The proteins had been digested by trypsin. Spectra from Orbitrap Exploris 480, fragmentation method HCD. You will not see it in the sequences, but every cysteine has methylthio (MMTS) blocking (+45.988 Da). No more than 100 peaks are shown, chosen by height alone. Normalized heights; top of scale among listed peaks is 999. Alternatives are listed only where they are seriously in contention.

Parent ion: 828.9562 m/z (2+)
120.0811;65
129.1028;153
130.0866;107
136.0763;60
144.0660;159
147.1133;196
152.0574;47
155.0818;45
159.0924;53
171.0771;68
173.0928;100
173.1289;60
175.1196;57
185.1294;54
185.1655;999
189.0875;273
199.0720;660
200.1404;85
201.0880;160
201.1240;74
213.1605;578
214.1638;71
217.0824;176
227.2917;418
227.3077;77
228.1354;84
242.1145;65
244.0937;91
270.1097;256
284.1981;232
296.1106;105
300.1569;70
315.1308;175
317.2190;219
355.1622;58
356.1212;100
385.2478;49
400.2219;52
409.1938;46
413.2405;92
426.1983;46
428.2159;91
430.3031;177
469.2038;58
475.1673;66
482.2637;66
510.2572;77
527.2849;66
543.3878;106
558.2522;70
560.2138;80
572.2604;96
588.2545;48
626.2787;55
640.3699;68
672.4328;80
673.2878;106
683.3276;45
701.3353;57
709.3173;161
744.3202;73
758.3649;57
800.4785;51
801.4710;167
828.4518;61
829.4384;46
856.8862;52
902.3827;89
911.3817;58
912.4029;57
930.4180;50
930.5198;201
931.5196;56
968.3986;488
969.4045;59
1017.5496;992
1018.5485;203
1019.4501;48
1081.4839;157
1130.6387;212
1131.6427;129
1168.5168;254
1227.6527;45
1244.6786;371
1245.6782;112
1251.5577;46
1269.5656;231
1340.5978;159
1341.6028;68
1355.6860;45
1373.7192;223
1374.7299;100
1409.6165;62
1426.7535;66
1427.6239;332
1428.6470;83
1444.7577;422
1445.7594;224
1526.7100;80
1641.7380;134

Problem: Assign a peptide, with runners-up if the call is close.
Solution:
1. VIAENLSEEEIIGLK [firm, 99%]

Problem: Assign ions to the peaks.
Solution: 185.1655 a2 | 1017.5496 y9 | 199.0720 int SE-H2O | 213.1605 b2 | 1444.7577 y13 | 1244.6786 y11 | 189.0875 int SE-CO | 284.1981 b3 | 1445.7594 y13 13C | 1373.7192 y12 | 317.2190 y3 | 1130.6387 y10 | 1018.5485 y9 13C | 930.5198 y8 | 147.1133 y1 | 430.3031 y4 | 217.0824 int SE | 315.1308 int AEN | 801.4710 y7 | 201.0880 int AE | 129.1028 y1-H2O | 1131.6427 y10 13C | 1245.6782 y11 13C | 130.0866 y1-NH3 | 543.3878 y5 | 1374.7299 y12 13C | 173.0928 int AE-CO | 413.2405 b4 | 244.0937 int EN | 428.2159 int IAEN | 200.1404 int NL-CO | 228.1354 int NL | 672.4328 y6 | 510.2572 b5-NH3 | 201.1240 int LS | 214.1638 b2 13C | 640.3699 b6 | 1426.7535 y13-H2O | 475.1673 int SEEE | 527.2849 b5 | 173.1289 int LS-CO | 931.5196 y8 13C | 185.1294 int IA | 385.2478 a4 | 1227.6527 y11-NH3

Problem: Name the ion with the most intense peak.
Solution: The m/z 185.1655 peak is a2, meaning the first 2 residues (VI), charge 1+, minus CO.

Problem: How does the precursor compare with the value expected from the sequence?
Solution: The calculated m/z comes out at 828.9564, for an error of -0.2 ppm.